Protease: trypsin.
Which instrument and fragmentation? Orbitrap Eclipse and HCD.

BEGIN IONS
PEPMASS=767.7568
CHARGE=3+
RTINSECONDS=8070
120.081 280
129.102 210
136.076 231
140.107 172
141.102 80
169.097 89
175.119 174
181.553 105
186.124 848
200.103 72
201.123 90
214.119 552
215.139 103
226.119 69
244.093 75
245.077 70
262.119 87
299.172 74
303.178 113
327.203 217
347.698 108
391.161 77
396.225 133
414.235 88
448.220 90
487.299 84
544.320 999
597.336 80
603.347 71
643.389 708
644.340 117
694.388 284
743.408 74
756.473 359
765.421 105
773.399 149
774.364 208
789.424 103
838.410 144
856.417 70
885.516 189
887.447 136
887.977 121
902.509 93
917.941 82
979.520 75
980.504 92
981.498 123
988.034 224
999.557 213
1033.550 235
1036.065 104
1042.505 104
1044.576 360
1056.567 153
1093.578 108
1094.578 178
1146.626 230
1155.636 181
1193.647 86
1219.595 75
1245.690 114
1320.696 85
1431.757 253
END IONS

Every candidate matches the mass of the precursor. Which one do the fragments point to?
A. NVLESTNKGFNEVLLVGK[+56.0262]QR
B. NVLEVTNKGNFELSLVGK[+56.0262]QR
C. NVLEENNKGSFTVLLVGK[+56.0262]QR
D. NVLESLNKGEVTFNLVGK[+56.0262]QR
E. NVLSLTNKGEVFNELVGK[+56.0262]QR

E, i.e. NVLSLTNKGEVFNELVGK[+56.0262]QR.

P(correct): 90%
Interpreted peaks: 120.081 = imm(F); 175.119 = y1; 186.124 = a2; 201.123 = LS internal; 214.119 = b2; 215.139 = LT internal; 244.093 = NE internal; 262.119 = FN internal; 303.178 = y2; 327.203 = b3; 391.161 = FNE internal; 396.225 = b4-H2O; 414.235 = b4; 487.299 = y3; 544.320 = y4; 643.389 = y5; 756.473 = y6; 773.399 = b14(2+); 885.516 = y7; 887.977 = y15(2+); 979.520 = y17-NH3(2+); 988.034 = y17(2+); 999.557 = y8; 1036.065 = y18-NH3(2+); 1044.576 = y18(2+); 1056.567 = b10; 1146.626 = y9; 1155.636 = b11; 1245.690 = y10; 1431.757 = y12